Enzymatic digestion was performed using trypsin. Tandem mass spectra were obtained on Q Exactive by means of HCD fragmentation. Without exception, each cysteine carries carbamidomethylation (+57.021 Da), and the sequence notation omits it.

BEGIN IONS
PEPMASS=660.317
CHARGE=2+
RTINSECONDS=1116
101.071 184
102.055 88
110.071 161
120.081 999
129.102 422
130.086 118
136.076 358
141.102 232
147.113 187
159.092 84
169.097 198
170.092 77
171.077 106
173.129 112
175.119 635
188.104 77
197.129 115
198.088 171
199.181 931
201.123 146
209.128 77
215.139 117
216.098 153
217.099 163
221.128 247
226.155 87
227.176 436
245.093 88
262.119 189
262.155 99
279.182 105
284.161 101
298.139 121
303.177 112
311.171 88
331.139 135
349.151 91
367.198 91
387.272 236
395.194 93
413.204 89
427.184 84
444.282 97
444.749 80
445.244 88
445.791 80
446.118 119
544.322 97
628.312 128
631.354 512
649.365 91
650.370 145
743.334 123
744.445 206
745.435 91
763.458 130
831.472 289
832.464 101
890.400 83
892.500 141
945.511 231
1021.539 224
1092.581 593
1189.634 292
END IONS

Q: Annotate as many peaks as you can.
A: 120.081 = Imm-F; 129.102 = y1-H2O; 136.076 = Imm-Y; 147.113 = y1; 101.071 = a1; 198.088 = b2-H2O; 216.098 = b2; 628.312 = y5; 743.334 = y6; 130.086 = y1-NH3; 367.198 = y3; 413.204 = b4-NH3; 311.171 = b3-H2O; 890.400 = y7; 188.104 = a2

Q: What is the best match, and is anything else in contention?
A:
  QSLTFDFNGYK: high, 99%

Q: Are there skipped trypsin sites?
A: No, none.

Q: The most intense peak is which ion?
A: The peak at m/z 120.081 is the ion Imm-F, which here means the immonium ion of phenylalanine.